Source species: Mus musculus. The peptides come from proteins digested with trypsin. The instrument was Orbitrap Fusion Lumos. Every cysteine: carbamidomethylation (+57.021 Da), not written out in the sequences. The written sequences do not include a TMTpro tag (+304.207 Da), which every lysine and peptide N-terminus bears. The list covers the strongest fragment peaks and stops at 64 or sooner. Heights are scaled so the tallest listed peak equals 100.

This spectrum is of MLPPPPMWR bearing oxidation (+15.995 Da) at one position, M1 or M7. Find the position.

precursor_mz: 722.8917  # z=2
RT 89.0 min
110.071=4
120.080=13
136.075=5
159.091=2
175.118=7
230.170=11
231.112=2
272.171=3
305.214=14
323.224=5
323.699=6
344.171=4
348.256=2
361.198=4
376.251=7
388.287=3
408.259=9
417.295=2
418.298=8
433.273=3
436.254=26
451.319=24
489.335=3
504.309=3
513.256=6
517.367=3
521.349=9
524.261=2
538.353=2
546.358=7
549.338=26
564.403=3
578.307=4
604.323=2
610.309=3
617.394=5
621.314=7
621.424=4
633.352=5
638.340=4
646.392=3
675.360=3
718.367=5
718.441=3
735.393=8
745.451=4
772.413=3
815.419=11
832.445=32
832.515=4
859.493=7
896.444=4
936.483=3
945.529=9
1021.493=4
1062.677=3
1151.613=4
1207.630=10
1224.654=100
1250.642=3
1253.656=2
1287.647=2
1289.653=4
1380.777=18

The location is M7: MLPPPPM[+15.9949]WR. Supporting ion data: b1+ at 436.254, b2+ at 549.338 and y7+ at 896.444. Fit: M7, not M1.

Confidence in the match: secure
Fragment assignments:
159.091	imm(W)
175.118	y1+
305.214	tag ion
344.171	y2-NH3+
361.198	y2+
408.259	a1+
436.254	b1+
521.349	a2+
549.338	b2+
638.340	y5-CH4SO+
646.392	b3+
735.393	y6-CH4SO+
832.445	y7-CH4SO+
896.444	y7+
945.529	y8-CH4SO+